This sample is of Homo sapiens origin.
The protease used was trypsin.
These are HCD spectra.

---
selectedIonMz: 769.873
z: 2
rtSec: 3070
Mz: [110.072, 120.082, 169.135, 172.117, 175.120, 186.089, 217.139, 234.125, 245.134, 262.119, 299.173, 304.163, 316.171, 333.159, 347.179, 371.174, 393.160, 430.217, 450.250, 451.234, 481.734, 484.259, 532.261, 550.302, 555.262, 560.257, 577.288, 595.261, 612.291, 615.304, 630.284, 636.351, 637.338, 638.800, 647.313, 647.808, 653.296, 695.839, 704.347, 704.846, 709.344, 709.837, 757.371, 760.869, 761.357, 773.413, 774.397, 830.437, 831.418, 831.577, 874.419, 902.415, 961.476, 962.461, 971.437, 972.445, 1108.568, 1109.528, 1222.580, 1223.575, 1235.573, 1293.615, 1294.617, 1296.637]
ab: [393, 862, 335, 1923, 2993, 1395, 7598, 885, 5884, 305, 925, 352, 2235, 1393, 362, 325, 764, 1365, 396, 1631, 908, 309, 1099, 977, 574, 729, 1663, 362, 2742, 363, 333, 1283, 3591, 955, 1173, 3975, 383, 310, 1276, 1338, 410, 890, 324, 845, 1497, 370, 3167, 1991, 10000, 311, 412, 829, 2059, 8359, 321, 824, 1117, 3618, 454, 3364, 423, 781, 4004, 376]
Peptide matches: {"MLANFMGHSVFQ[+0.9840]R": "99%"}
PTMs: deamidation on Q12
Chemical formula: C68H103N19O18S2
Cleavages seen: 12 of 12
Protein's organism: Homo sapiens
Observed mass: 1537.731 Da
Stretches of unproven order: none
Annotated peaks:
110.072  imm H
120.082  imm F
175.120  y1
186.089  int. AN
217.139  a2
234.125  int. NF-28
245.134  b2
262.119  int. NF
299.173  int. LAN
304.163  y2
316.171  b3
333.159  int. ANF
393.160  int. NFM
430.217  b4
451.234  y3
481.734  y8(2+)
550.302  y4
555.262  y9(2+)
560.257  b5-17
577.288  b5
612.291  y10(2+)
637.338  y5
638.800  y11-18(2+)
647.808  y11(2+)
695.839  y12-17(2+)
704.347  y12(2+)
704.846  y12(2+) iso1
757.371  y6-17
760.869  prec-18(2+)
761.357  prec-17(2+)
774.397  y6
831.418  y7
874.419  a8
902.415  b8
962.461  y8
971.437  b9-18
1109.528  y9
1223.575  y10
1235.573  b11
1294.617  y11